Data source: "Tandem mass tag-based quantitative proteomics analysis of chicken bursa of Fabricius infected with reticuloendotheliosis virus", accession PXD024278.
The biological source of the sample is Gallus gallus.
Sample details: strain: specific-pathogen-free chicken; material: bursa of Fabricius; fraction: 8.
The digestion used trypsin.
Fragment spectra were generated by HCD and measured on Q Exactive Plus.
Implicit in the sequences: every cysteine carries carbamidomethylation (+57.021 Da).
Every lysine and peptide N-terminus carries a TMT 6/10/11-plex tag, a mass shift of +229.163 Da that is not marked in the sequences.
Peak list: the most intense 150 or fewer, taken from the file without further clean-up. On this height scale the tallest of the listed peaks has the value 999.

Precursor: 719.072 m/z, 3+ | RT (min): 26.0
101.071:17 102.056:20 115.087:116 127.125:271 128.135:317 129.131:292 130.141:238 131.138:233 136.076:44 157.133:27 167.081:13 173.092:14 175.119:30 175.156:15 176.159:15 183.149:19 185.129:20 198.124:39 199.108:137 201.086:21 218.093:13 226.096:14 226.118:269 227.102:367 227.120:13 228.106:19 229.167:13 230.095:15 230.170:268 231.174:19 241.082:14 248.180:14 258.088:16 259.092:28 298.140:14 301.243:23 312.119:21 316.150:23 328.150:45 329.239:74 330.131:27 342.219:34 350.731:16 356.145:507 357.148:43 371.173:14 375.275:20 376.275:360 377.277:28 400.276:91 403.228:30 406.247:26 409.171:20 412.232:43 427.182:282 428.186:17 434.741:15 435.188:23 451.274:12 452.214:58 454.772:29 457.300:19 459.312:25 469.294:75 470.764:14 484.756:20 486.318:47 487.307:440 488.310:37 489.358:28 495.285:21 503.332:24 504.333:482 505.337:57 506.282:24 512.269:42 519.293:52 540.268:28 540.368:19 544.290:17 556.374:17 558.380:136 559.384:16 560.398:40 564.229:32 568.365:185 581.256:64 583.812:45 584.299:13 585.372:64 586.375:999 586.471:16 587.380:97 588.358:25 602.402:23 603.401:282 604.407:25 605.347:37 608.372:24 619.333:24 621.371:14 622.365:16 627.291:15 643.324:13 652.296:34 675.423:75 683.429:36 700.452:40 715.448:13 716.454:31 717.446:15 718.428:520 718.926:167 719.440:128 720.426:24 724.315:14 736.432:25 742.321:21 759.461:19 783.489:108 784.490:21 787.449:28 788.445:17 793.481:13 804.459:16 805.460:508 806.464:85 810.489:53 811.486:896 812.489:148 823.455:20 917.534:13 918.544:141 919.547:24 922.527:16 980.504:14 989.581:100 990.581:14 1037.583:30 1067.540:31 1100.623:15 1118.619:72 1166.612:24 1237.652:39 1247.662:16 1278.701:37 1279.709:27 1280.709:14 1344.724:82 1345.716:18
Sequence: VASVPQPEEALSDVQK, 99%
Mods: only the fixed ones
Formula: C89[13C]8H161N21[15N]2O31
Calculated monoisotopic mass: 2154.1938 Da
Share of listed intensity explained: 78%
Cleavages seen: 14 of 15
Observed mass: 2154.194 Da
Residues whose order the peaks leave open: S12-D13
Marked peaks: 586.375 is b4, 811.486 is b6, 805.460 is y5, 356.145 is internal-PEE, 504.333 is y2, 487.307 is b3, 227.102 is internal-PE, 376.275 is y1, 128.135 is tag reporter, 129.131 is tag reporter, 603.401 is y3, 427.182 is internal-PEEA, 127.125 is tag reporter, 226.118 is internal-PQ, 230.170 is cleaved tag, 130.141 is tag reporter, 131.138 is tag reporter, 568.365 is b4-H2O, 812.489 is b6 13C, 918.544 is y6, 199.108 is internal-PE-CO, 558.380 is a4, 783.489 is a6, 989.581 is y7, 587.380 is b4 13C, 400.276 is b2, 806.464 is y5 13C, 1344.724 is y10, 469.294 is b3-H2O, 329.239 is b1, 1118.619 is y8, 581.256 is internal-PQPEE, 452.214 is internal-PQPE, 505.337 is y2 13C, 357.148 is internal-PEE 13C, 198.124 is internal-PQ-CO, 1237.652 is b10, 488.310 is b3 13C, 683.429 is b5, 652.296 is internal-PQPEEA, 1037.583 is b8, 377.277 is y1 13C, 540.268 is internal-PEEAL, 787.449 is y5-H2O, 259.092 is internal-EE, 157.133 is internal-AL-CO, 330.131 is internal-EEA, 604.407 is y3 13C, 459.312 is a3, 1166.612 is b9, 919.547 is y6 13C, 316.150 is internal-LSD, 301.243 is a1, 784.490 is a6 13C, 201.086 is internal-EA, 312.119 is internal-EEA-H2O, 102.056 is imm. E, 185.129 is internal-AL, 228.106 is internal-PE 13C, 231.174 is cleaved tag 13C, 1345.716 is y10 13C, 101.071 is imm. Q, 788.445 is y5-H2O 13C, 428.186 is internal-PEEA 13C, 559.384 is a4 13C, 1247.662 is y9, 1100.623 is y8-H2O, 990.581 is y7 13C, 173.092 is internal-EA-CO, 241.082 is internal-EE-H2O, 298.140 is internal-LSD-H2O, 793.481 is b6-H2O, 227.120 is internal-PQ 13C